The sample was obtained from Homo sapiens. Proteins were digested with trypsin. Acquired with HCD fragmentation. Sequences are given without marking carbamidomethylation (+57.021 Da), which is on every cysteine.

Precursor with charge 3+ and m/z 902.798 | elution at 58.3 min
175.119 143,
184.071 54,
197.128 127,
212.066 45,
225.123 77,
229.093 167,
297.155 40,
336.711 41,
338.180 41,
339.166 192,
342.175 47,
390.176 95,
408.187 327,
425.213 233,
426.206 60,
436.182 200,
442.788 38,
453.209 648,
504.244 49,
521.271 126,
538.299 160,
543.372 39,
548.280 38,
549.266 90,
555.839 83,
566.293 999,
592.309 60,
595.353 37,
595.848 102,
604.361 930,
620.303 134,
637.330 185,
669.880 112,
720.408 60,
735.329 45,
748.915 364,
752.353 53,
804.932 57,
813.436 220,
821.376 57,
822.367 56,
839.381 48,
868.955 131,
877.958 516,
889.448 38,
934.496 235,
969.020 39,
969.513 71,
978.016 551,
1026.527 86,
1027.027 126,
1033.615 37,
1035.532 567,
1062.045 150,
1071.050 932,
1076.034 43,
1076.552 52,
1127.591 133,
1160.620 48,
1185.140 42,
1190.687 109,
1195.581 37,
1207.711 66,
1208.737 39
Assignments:
566.293  b5
1071.050  y19(2+)
604.361  y10(2+)
453.209  b4
1035.532  y18(2+)
978.016  y17(2+)
877.958  y15(2+)
748.915  y13(2+)
934.496  y16(2+)
425.213  a4
813.436  y14(2+)
436.182  b4-17
339.166  b3
637.330  b6
229.093  internal NN
538.299  a5
1062.045  y19-18(2+)
175.119  y1
620.303  b6-17
1127.591  y20(2+)
868.955  y15-18(2+)
197.128  a2
1027.027  y18-18(2+) M+1
669.880  y11(2+)
1190.687  y10-17
595.848  y10-17(2+)
549.266  b5-17
1026.527  y18-18(2+)
555.839  y9(2+)
225.123  b2
1207.711  y10
720.408  y12(2+)
821.376  b8-18
822.367  b8-17
752.353  b7
839.381  b8
342.175  internal LNN
735.329  b7-17
336.711  y5(2+)
543.372  y4
442.788  y7(2+)
548.280  b5-18
595.353  y10-18(2+)
Assignment: (pyro)-QLNNLADSIEEGTMPPELVEVIRR [almost certain]
Mods: cyclisation to pyroglutamate on the N-terminus; Elemental formula: C116H192N32O40S; Source protein: Guanine nucleotide-binding protein G(t) subunit alpha-2 (GNAT2, P19087); Residues: 106-129; Species: Homo sapiens; Residues the ladder does not order: Q1-L2, P16-E17, L18-V19, V21-R23